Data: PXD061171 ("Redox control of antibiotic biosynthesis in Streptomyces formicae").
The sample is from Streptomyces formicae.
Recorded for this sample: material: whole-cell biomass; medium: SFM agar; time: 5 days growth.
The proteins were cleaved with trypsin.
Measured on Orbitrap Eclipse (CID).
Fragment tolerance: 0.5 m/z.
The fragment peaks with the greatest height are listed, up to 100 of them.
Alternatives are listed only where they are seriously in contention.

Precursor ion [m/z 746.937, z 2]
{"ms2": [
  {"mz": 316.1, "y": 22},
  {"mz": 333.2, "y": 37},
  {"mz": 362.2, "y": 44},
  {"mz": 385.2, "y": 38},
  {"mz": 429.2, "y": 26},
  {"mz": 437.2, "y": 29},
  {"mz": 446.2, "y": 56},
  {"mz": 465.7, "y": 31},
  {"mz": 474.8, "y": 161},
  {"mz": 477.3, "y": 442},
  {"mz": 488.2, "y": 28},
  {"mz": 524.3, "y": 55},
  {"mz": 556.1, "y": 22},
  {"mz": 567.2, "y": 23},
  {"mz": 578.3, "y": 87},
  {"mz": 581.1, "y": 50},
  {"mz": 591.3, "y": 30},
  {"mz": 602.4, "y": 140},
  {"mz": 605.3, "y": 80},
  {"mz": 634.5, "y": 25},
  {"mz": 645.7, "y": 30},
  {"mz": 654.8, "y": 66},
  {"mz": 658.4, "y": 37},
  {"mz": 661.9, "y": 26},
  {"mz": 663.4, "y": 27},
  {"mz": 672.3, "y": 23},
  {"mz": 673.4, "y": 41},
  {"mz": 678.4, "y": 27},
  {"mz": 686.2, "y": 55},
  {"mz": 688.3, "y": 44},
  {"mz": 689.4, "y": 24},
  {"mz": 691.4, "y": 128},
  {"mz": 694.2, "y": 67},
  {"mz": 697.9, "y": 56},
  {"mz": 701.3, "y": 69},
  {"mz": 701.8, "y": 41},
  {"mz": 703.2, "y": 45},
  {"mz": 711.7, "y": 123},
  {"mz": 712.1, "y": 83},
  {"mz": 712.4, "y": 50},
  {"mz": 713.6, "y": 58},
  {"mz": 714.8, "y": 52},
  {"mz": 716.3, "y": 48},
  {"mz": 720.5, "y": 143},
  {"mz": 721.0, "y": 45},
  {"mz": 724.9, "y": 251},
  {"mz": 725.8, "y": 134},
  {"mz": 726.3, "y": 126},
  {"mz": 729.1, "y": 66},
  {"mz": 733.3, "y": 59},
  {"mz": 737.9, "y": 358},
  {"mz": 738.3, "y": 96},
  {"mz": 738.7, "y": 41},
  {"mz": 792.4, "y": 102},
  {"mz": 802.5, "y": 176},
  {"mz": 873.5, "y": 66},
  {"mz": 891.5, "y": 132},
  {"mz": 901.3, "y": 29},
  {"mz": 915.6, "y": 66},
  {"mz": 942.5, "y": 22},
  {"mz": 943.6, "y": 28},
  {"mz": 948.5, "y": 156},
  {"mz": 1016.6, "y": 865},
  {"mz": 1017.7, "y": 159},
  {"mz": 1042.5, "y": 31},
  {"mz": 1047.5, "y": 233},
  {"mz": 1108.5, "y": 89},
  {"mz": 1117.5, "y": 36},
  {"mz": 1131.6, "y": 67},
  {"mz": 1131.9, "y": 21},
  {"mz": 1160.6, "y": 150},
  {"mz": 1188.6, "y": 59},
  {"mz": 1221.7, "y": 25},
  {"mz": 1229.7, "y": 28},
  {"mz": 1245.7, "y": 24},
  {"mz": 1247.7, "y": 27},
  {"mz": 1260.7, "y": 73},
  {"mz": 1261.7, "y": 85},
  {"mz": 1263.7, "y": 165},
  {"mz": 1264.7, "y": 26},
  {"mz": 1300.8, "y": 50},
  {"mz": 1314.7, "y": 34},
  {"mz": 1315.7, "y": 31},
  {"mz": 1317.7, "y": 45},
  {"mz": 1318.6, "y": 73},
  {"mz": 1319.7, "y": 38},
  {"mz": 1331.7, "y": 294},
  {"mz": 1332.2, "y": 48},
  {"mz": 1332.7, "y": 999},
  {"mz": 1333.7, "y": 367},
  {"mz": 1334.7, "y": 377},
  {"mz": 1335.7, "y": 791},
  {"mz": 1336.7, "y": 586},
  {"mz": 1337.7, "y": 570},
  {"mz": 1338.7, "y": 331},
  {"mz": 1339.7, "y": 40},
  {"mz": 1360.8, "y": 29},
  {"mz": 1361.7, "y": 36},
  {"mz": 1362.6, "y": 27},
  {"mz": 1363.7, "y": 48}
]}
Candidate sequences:
1) [TMTpro]-GDTLTVGVISAR, probability 99%
PTMs: a TMTpro tag on the N-terminus
Bonds covered: 10 of 11
Residues the ladder does not order: A11-R12
Labelled peaks: y3 = 333.2, b1 = 362.2, y4 = 446.2, b2 = 477.3, b3 = 578.3, y6 = 602.4, a4 = 663.4, b4-H2O = 673.4, b4 = 691.4, parent-H2O^2 = 737.9, b5 = 792.4, y8 = 802.5, b6-H2O = 873.5, b6 = 891.5, y9 = 915.6, b7 = 948.5, y10 = 1016.6, y10 isotope = 1017.7, b8 = 1047.5, y11 = 1131.6, b9 = 1160.6, b10-H2O = 1229.7, b10 = 1247.7, b11-H2O = 1300.8